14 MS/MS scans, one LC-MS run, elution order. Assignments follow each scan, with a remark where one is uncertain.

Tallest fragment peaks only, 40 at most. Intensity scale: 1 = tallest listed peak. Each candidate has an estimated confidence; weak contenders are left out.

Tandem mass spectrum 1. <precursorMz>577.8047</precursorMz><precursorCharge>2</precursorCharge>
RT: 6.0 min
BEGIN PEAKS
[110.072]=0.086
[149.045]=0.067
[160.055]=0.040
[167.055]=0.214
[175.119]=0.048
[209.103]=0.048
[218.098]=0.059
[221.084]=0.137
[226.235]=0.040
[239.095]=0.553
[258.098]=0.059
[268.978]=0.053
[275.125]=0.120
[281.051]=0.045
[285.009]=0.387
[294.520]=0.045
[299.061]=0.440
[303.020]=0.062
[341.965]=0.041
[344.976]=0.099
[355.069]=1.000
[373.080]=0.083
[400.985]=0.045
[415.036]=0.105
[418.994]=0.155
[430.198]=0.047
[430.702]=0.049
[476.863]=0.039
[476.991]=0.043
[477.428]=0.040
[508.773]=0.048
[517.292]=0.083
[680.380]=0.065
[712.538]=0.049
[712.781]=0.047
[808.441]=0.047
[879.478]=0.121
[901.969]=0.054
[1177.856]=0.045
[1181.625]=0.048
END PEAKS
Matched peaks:
y1 +R 175.119
y6 680.380
y7 +Q 808.441
y8 +A 879.478
y9^2 +H 508.773
b2 +HH 275.125
imm. H 110.072
Matches:
#1 HHAQPVHATR at M+1, probability 0.90
Molecular formula: C49H76N20O13
Intensity explained: 11%
From protein: Conserved WD40 repeat-containing protein (A0A0F7SKH4)
Taxon: Phaffia rhodozyma

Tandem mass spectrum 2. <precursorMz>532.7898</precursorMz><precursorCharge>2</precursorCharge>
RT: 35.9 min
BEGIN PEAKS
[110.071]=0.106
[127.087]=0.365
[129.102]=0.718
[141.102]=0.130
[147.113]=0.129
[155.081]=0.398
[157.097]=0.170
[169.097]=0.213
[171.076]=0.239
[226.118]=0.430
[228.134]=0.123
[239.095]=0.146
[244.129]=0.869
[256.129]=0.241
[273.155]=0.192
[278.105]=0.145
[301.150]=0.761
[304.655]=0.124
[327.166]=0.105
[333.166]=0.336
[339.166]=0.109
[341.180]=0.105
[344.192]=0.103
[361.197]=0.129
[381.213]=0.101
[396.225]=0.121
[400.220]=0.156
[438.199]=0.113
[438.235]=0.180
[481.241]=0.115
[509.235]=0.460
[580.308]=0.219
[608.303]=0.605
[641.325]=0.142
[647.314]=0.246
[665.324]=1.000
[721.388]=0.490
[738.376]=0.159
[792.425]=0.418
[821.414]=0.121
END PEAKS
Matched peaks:
y1 +K 147.113
y3 +SF 381.213
y7 721.388
y7^2 361.197
y8 +A 792.425
b2 +[Carbamyl]-TK 273.155
b3 +A 344.192
y1-H2O 129.102
b2-NH3 256.129
b3-NH3 327.166
Matches:
#1 [Carbamyl]-TKAPSGVSFK, probability 0.35

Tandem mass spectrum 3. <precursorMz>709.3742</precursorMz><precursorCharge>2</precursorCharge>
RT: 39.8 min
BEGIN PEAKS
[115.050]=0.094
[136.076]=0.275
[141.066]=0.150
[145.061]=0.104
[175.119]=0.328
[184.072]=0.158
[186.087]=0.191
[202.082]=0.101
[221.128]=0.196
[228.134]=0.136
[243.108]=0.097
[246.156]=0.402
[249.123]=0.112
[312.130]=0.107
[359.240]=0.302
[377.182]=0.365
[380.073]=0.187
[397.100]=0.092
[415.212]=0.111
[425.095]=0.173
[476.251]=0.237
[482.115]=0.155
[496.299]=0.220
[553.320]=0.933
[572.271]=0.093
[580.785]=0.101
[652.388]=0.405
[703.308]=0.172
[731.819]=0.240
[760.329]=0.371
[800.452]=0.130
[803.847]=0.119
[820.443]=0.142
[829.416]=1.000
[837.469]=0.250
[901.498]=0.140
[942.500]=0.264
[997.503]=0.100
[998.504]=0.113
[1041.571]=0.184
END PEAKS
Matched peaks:
y1 +R 175.119
y7 829.416
y7^2 415.212
y8 +L 942.500
y9 +V 1041.571
b2 +TF 249.123
b3 +Q 377.182
b4 +V 476.251
a2 221.128
Matches:
#1 TFQVLPGKENER, probability 0.85
Molecular formula: C62H100N18O20
Intensity explained: 31%
From protein: 6-phosphogluconate dehydrogenase, decarboxylating (A0A0F7SL06)
Taxon: Phaffia rhodozyma

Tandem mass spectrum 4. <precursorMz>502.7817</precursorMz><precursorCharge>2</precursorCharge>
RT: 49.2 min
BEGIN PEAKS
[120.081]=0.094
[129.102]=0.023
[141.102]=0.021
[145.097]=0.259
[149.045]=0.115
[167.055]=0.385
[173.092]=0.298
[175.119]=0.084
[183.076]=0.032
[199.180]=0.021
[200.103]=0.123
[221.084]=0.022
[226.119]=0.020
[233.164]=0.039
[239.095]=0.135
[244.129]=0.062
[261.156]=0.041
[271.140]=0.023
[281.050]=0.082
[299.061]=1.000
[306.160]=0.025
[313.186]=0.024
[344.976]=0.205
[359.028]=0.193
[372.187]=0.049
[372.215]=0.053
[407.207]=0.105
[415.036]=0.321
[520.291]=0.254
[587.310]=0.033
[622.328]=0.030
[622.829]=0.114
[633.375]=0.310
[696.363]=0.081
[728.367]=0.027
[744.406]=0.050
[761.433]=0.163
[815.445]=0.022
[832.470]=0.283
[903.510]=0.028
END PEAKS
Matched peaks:
y1 +R 175.119
y2 +M 306.160
y3 +T 407.207
y4 +I 520.291
y5 +I 633.375
y6 +Q 761.433
y7 +A 832.470
y8 +A 903.510
b2 +TA 173.092
b3 +A 244.129
b4 +Q 372.187
y6-NH3 744.406
y6-H2O^2 372.215
y7-NH3 815.445
b3-H2O 226.119
a2 145.097
internal AAQ 271.140
internal AQI 313.186
Matches:
#1 TAAQIITMR, probability 0.99
Molecular formula: C42H77N13O13S
Intensity explained: 40%
From protein: Prohibitin (A0A0F7SSM4)
Taxon: Phaffia rhodozyma

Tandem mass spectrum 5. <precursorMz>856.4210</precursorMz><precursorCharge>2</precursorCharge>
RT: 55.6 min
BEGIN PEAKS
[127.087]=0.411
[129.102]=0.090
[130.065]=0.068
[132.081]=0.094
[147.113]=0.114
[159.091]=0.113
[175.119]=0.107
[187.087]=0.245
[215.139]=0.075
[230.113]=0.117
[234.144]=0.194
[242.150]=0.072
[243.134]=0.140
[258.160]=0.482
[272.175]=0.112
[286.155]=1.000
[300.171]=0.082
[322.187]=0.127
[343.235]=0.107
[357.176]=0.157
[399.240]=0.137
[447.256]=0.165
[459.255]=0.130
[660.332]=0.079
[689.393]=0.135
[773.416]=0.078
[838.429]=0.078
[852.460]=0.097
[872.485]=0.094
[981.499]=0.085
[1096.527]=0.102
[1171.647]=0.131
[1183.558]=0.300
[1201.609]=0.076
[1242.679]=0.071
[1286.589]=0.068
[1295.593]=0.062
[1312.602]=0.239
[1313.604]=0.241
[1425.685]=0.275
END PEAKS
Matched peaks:
y1 +K 147.113
y2 +S 234.144
y4 +NV 447.256
y5 +K[GG] 689.393
y6 +Y 852.460
y7 +E 981.499
y8 +D 1096.527
y9 +S 1183.558
y10 +E 1312.602
y11 +L 1425.685
b2 +VW 286.155
b3 +L 399.240
y1-H2O 129.102
a2 258.160
internal LE-CO 215.139
internal LE 243.134
internal WL-CO 272.175
internal WL 300.171
imm. W 159.091
y10+i 1313.604
Matches:
#1 VWLESDEYK[GG]NVSK at M+1, probability 0.99
Molecular formula: C76H115N19O26
Intensity explained: 64%
From protein: Abc transporter (A0A0F7SPL0)
Taxon: Phaffia rhodozyma

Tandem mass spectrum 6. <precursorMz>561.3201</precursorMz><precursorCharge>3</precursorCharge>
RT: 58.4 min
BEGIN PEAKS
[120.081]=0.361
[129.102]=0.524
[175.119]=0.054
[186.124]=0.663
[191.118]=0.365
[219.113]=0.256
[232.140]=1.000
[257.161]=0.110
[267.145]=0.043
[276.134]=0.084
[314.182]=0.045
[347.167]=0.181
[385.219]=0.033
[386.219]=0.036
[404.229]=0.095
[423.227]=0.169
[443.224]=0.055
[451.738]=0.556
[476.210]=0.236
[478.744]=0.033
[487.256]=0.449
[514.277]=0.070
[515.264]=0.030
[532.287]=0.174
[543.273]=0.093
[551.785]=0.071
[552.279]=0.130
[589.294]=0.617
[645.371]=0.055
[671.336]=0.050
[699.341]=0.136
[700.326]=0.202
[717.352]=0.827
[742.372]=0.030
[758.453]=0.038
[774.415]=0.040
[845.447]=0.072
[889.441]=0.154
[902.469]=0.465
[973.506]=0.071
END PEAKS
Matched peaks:
y1 +R 175.119
y2 +G 232.140
y4 +GP 386.219
y6 +AG 514.277
b6^2 314.182
Matches:
#1 KVDRAGPVGATLAGGPGR at M+3, probability 0.50

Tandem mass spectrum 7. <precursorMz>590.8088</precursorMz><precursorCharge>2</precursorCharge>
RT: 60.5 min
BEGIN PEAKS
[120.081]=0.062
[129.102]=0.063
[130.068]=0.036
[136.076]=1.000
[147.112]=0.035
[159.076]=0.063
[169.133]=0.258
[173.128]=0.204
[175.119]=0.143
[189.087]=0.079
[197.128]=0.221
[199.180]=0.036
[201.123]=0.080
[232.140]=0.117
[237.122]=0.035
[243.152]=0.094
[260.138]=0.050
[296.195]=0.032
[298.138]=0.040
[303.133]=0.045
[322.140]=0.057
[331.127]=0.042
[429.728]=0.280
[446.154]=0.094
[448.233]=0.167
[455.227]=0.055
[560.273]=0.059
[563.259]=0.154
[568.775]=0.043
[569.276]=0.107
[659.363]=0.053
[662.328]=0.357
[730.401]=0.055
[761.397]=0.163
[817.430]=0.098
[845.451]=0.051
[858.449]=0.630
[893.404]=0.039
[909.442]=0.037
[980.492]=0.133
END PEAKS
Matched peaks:
y1 +R 175.119
y5 659.363
y6 +A 730.401
y7 +S 817.430
y8 +Y 980.492
b2 +SI 201.123
a2 173.128
internal YSA 322.140
imm. F 120.081
imm. Y 136.076
Matches:
#1 SIYSASIFHR, probability 0.85
Molecular formula: C54H81N15O15
Intensity explained: 35%
From protein: Voltage-dependent ion-selective channel (A0A0F7SW09)
Taxon: Phaffia rhodozyma

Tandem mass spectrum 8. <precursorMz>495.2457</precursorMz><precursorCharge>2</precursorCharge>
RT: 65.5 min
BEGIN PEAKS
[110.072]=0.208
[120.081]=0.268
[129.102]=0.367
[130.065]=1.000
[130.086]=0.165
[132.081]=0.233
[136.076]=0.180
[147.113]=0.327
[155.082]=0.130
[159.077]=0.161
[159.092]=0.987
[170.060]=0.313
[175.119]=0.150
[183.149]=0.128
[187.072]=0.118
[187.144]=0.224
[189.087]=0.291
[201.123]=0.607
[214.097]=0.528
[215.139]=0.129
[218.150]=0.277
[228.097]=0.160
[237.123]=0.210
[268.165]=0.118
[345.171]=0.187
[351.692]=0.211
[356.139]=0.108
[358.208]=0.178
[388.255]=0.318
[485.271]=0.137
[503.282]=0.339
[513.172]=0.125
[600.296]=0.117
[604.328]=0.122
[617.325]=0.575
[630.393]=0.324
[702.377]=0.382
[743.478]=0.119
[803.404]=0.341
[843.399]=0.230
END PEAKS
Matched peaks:
y1 +K 147.113
y2 +A 218.150
y4 +GL 388.255
y5 +N[Deamidated] 503.282
y6 +N 617.325
y7 +W 803.404
y1-H2O 129.102
y1-NH3 130.086
y2-NH3 201.123
y6-NH3 600.296
a2 345.171
imm. W 159.092
Matches:
#1 WWNN[Deamidated]GLAK, probability 0.98
Molecular formula: C47H64N12O12
Intensity explained: 42%
From protein: Mitochondrial hypoxia responsive domain protein (A0A0F7SUU4)
Taxon: Phaffia rhodozyma

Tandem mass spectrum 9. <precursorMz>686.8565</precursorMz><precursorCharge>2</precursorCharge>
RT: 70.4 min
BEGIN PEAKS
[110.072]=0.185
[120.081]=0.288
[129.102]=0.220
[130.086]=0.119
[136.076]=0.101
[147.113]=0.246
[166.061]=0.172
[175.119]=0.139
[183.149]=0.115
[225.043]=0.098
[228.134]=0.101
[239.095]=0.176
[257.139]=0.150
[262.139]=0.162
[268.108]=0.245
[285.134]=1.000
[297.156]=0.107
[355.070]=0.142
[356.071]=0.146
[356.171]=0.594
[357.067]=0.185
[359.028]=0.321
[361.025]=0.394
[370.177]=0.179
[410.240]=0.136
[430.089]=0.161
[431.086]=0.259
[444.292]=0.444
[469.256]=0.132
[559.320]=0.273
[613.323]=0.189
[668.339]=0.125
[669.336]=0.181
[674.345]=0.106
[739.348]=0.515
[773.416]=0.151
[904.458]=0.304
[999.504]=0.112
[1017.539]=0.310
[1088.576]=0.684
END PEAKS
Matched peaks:
y1 +R 175.119
y4 +GVL 444.292
y5 +N[Deamidated] 559.320
y6 +D 674.345
y7 +V 773.416
y8 +M 904.458
y9 +I 1017.539
y10 +A 1088.576
y11^2 +H 613.323
b2 +FH 285.134
b3 +A 356.171
b4 +I 469.256
a2 257.139
imm. H 110.072
imm. F 120.081
Matches:
#1 FHAIMVDN[Deamidated]GVLR, probability 0.99
Molecular formula: C61H97N17O17S
Intensity explained: 51%
From protein: GMP synthase [glutamine-hydrolyzing] (A0A0F7SW37)
Taxon: Phaffia rhodozyma

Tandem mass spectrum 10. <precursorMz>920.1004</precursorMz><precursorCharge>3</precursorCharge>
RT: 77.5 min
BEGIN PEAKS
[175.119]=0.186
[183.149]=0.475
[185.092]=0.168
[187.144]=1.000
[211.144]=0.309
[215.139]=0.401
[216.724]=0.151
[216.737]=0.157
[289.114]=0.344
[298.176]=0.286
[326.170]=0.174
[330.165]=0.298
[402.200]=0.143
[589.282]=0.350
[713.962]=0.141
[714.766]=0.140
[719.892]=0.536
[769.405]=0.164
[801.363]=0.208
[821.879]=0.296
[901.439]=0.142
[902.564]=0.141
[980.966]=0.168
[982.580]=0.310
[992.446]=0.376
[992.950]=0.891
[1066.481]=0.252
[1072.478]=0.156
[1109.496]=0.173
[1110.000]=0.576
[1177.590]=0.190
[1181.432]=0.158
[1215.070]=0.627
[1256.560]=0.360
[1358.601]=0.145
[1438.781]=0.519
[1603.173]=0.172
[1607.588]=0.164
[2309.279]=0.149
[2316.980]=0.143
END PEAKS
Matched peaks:
y1 +R 175.119
y4 +YHN 589.282
y6 +PD 801.363
y9 +PSS 1072.478
y11 +PS 1256.560
y18^2 992.446
y20^2 +SF 1109.496
b2 +TL 215.139
b3 +D 330.165
a2 187.144
internal PIS 298.176
internal LDP 326.170
y18^2+i 992.950
y20^2+i 1110.000
Matches:
#1 TLDPISFPTGSHFTPSPSSPDYHNR at M+1, probability 0.90
Molecular formula: C123H177N33O40
Intensity explained: 46%
From protein: Uncharacterized protein (A0A0F7SF75)
Taxon: Phaffia rhodozyma

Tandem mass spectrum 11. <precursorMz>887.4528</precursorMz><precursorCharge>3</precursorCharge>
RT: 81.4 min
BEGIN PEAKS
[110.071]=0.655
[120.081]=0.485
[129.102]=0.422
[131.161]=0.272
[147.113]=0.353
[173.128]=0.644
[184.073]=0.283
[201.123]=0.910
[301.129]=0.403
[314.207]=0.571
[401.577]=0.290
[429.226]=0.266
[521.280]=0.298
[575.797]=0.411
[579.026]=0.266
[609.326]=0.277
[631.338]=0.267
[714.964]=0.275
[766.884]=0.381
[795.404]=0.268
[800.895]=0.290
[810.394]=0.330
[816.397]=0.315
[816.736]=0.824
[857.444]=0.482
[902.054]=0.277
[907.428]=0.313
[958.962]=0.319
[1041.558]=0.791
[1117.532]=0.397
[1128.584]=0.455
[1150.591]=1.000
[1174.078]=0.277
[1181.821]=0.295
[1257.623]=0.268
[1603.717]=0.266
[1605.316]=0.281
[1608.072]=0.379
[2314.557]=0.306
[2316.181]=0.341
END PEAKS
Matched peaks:
y1 +K 147.113
y6 631.338
y10 1041.558
y10^2 521.280
y11 +S 1128.584
y12 +E 1257.623
y20^2 1117.532
y21^2 +L 1174.078
b2 +SI 201.123
b3 +L 314.207
b11^2 609.326
b13^2 +WE 766.884
b14^2 +S 810.394
b17^2 +PAE 958.962
y1-H2O 129.102
a2 173.128
imm. H 110.071
Matches:
#1 SILLTHQQ[Deamidated]HGTWESPAEIANAVEK, probability 0.45
#2 SILLTHQ[Deamidated]QHGTWESPAEIANAVEK, probability 0.40
Same sequence; the site is what is uncertain.
From protein: Uncharacterized protein (A0A0F7SK40)
Taxon: Phaffia rhodozyma

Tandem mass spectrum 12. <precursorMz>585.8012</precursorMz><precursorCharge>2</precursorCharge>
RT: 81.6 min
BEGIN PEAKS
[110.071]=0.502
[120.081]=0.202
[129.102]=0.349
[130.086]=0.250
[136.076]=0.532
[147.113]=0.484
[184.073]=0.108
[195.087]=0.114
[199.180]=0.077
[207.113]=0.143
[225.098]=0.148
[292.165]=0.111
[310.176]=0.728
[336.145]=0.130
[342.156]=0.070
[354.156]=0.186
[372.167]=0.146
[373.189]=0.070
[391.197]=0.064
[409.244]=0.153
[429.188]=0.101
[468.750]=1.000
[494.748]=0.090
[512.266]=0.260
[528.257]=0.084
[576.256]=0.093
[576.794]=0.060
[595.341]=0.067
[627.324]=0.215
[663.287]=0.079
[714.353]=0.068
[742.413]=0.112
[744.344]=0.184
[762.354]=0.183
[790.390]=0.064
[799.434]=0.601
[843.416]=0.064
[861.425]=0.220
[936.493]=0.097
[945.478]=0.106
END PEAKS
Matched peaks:
y1 +K 147.113
y2 +Y 310.176
y3 +V 409.244
y5 +SV 595.341
y6 +F 742.413
y7 +G 799.434
y8 +H 936.493
y8^2 468.750
y9^2 +S 512.266
b3 +FSH 372.167
b4 +G 429.188
b5 +F 576.256
b6 +S 663.287
b7 +V 762.354
b8 +V 861.425
y1-H2O 129.102
y1-NH3 130.086
y2-H2O 292.165
b3-H2O 354.156
b7-H2O 744.344
b8-H2O 843.416
a2 207.113
precursor-H2O^2 576.794
internal HG 195.087
internal SH 225.098
internal HGF 342.156
internal GFSV 391.197
imm. H 110.071
imm. F 120.081
imm. Y 136.076
Matches:
#1 FSHGFSVVYK, probability 0.99
Molecular formula: C57H79N13O14
Intensity explained: 88%
From protein: Ketol-acid reductoisomerase, mitochondrial (A0A0F7SK34)
Taxon: Phaffia rhodozyma

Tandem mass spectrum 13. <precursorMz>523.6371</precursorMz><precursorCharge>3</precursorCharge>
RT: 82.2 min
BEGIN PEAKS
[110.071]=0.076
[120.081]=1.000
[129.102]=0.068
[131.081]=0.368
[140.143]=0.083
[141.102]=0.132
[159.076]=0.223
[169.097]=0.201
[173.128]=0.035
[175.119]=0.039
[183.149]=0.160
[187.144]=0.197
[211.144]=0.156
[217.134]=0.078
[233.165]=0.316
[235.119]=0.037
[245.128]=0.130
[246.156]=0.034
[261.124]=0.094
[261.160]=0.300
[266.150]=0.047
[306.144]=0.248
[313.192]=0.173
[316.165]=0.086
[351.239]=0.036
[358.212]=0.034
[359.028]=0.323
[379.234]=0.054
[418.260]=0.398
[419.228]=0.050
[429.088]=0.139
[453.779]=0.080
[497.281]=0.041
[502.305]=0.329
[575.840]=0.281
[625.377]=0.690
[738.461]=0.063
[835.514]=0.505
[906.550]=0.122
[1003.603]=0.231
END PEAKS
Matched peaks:
y5 625.377
y5^2 313.192
y6 +L 738.461
y7 +P 835.514
y7^2 418.260
y8 +A 906.550
y8^2 453.779
y9 +P 1003.603
y9^2 502.305
y10^2 +F 575.840
b2 +SA 159.076
b3 +F 306.144
b4 +L 419.228
y1-H2O 129.102
a2 131.081
internal PA-CO 141.102
internal PA 169.097
internal PL-CO 183.149
internal PL 211.144
internal FP-CO 217.134
internal FL-CO 233.165
internal FP 245.128
internal FL 261.160
internal PAP 266.150
internal FPA 316.165
internal LFP 358.212
internal PAPL 379.234
imm. F 120.081
Matches:
#1 SAFLFPAPLPQRPK, probability 0.99
Molecular formula: C76H117N19O17
Intensity explained: 85%
From protein: mRNA 3'-end-processing protein RNA14 (A0A0F7SWP6)
Taxon: Phaffia rhodozyma

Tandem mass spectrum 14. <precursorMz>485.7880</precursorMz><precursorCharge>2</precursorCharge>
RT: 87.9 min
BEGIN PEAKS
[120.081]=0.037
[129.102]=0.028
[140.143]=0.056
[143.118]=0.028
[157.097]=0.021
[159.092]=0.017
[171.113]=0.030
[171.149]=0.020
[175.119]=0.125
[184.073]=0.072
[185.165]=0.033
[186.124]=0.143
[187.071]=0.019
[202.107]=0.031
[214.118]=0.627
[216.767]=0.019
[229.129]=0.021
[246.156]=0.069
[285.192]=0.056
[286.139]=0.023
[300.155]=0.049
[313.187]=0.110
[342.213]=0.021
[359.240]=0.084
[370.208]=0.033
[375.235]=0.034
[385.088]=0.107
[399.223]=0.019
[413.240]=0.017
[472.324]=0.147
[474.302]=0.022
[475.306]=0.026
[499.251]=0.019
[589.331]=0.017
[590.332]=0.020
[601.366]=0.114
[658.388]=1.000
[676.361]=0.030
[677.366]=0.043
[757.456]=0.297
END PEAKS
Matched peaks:
y1 +R 175.119
y2 +A 246.156
y3 +I 359.240
y4 +I 472.324
y5 +E 601.366
y6 +G 658.388
y7 +V 757.456
b2 +[Carbamyl]-GL 214.118
b3 +V 313.187
b4 +G 370.208
b5 +E 499.251
y2-NH3 229.129
y3-NH3 342.213
a2 186.124
a3 285.192
internal VG-CO 129.102
internal VG 157.097
internal GE 187.071
internal VGE 286.139
internal GEI 300.155
internal LVGE 399.223
internal GEII 413.240
Matches:
#1 [Carbamyl]-GLVGEIIAR, probability 0.85
Molecular formula: C42H75N13O13
Intensity explained: 83%
From protein: Nucleoside diphosphate kinase (A0A0F7SRV1)
Taxon: Phaffia rhodozyma

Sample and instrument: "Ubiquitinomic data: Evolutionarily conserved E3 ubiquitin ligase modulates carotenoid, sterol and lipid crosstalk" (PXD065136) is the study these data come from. Sample source (organism): Phaffia rhodozyma. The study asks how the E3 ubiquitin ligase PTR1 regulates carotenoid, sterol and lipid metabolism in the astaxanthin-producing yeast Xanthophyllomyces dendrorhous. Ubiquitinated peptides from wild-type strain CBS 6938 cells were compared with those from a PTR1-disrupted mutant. Experimental condition: strain: CBS 6938; material: cells; time: 12 h culture; extract: K-ε-GG ubiquitin remnant peptide enrichment. The protease here was trypsin. Spectra were acquired by HCD fragmentation; the instrument was Q Exactive HF-X.